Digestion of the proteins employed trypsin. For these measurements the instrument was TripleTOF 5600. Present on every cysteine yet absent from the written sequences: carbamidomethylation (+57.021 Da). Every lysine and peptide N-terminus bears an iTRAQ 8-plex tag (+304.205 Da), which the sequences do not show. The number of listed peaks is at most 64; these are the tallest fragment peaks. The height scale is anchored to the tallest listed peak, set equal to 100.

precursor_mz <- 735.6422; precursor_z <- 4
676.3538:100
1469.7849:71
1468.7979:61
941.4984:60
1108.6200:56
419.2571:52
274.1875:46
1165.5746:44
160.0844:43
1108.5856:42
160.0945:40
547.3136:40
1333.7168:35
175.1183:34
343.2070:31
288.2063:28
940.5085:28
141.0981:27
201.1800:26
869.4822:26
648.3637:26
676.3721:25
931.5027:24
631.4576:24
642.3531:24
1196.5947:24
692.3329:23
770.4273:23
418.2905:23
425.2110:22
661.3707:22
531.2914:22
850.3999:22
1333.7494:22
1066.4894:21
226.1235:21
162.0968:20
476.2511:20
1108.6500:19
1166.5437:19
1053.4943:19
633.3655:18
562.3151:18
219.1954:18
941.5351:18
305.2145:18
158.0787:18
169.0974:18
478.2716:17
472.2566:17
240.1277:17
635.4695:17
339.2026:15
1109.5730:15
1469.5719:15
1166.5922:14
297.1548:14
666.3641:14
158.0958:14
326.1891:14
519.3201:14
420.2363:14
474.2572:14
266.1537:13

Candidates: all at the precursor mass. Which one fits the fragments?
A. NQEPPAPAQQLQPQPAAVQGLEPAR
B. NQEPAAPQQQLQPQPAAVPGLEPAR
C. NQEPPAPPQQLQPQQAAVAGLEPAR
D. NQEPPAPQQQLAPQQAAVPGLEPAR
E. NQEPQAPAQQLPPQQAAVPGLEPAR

Answer: A, NQEPPAPAQQLQPQPAAVQGLEPAR.

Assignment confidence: 99%
Peak labels: y1 = 175.1183, internal PAQ = 297.1548, intact tag = 305.2145, internal LQP = 339.2026, y3 = 343.2070, b1 = 419.2571, internal PAQQ = 425.2110, y4 = 472.2566, a2 = 519.3201, b2 = 547.3136, y6 = 642.3531, a3 = 648.3637, b3 = 676.3538, y7 = 770.4273, y8 = 869.4822, y9 = 940.5085, b6 = 941.4984, y11 = 1108.6200, b8 = 1109.5730, y13 = 1333.7168